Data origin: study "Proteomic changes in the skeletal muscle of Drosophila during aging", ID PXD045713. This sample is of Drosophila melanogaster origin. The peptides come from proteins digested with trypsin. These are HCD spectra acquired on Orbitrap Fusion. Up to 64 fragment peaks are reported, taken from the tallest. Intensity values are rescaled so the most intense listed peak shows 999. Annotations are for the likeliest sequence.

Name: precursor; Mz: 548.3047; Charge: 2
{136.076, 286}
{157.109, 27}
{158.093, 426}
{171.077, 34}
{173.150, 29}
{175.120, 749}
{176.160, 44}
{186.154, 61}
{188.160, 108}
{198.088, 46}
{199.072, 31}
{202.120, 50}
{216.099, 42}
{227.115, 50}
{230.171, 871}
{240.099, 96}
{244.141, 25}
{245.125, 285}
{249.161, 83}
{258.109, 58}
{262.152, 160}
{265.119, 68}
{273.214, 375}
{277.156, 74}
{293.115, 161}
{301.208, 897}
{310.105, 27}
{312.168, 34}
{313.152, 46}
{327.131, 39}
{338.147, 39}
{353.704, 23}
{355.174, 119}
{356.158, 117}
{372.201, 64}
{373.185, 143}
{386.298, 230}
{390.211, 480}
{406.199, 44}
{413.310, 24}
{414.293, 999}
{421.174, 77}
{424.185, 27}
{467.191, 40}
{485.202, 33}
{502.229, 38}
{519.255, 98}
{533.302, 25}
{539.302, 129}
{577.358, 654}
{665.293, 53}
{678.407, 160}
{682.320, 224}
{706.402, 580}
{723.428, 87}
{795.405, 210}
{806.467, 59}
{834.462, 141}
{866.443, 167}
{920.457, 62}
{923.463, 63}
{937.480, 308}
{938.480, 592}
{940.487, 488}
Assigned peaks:
* 175.120 = y1
* 262.152 = y2
* 390.211 = y3
* 519.255 = y4
* 682.320 = y5
* 795.405 = y6
* 301.208 = b1
* 414.293 = b2
* 577.358 = b3
* 706.402 = b4
* 834.462 = b5
* 157.109 = y1-H2O
* 158.093 = y1-NH3
* 244.141 = y2-H2O
* 245.125 = y2-NH3
* 372.201 = y3-H2O
* 373.185 = y3-NH3
* 502.229 = y4-NH3
* 665.293 = y5-NH3
* 273.214 = a1
* 386.298 = a2
* 678.407 = a4
* 806.467 = a5
* 539.302 = precursor-H2O++
* 198.088 = int(QS-H2O)
* 216.099 = int(QS)
* 240.099 = int(EQ-H2O)
* 249.161 = int(IY-CO)
* 258.109 = int(EQ)
* 265.119 = int(YE-CO)
* 277.156 = int(IY)
* 293.115 = int(YE)
* 406.199 = int(IYE)
* 421.174 = int(YEQ)
* 136.076 = immonium Y
* 230.171 = intact tag
Interpretation: (tmt)-AIYEQSR - 99%
Mods: a TMT 6/10/11-plex tag on the N-terminus
Molecular formula: C45[13C]4H79N12[15N]O15
Calculated monoisotopic mass: 1094.5923 Da
Intensity explained: 77%
Backbone bonds with an ion: 6 of 6
Species: Drosophila melanogaster
Order not fixed by the main ion series: none